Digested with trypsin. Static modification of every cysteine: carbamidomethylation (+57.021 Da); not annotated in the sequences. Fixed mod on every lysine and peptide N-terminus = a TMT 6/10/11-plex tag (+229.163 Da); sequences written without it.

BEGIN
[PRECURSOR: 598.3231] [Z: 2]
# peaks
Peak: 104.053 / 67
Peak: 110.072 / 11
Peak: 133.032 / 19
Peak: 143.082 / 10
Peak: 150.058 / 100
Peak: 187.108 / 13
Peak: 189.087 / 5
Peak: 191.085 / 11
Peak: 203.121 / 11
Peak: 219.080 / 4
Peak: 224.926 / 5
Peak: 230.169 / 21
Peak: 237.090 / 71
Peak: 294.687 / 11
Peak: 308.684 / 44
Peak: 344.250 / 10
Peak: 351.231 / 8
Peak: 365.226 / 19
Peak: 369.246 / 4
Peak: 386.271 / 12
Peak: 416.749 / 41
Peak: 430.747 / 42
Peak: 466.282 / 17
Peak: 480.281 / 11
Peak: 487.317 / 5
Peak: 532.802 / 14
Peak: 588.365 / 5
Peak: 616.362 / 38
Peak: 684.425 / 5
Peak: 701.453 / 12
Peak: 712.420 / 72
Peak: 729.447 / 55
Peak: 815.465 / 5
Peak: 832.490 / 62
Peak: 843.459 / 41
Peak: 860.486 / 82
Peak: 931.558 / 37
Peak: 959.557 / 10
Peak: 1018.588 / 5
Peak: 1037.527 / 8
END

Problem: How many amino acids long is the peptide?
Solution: Residue count: 8.

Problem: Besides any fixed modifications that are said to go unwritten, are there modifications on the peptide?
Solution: No, there is none to report.

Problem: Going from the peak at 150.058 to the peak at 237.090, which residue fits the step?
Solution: The observed gap, 87.032, agrees with the residue mass of serine (S), 87.032.

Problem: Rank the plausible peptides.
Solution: RTELMVSM
Est. probability: 99%
Lower-ranked matches: nothing close

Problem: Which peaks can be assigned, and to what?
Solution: imm. M 104.053 | y1 150.058 | int VS 187.108 | y2-H2O 219.080 | cleaved tag 230.169 | y2 237.090 | b4 2+ 365.226 | b1 386.271 | b5 2+ 430.747 | b6 2+ 480.281 | b2 487.317 | a3 588.365 | b3 616.362 | a4 701.453 | b4-NH3 712.420 | b4 729.447 | a5 832.490 | b5-NH3 843.459 | b5 860.486 | a6 931.558 | b6 959.557

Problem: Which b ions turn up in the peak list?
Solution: b1, b2, b3, b4, b5 and b6.

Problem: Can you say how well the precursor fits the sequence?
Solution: Error +1.1 ppm vs. calculated m/z 598.3225.

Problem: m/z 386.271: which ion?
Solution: m/z 386.271 is b1: the first residue (R), charge 1+.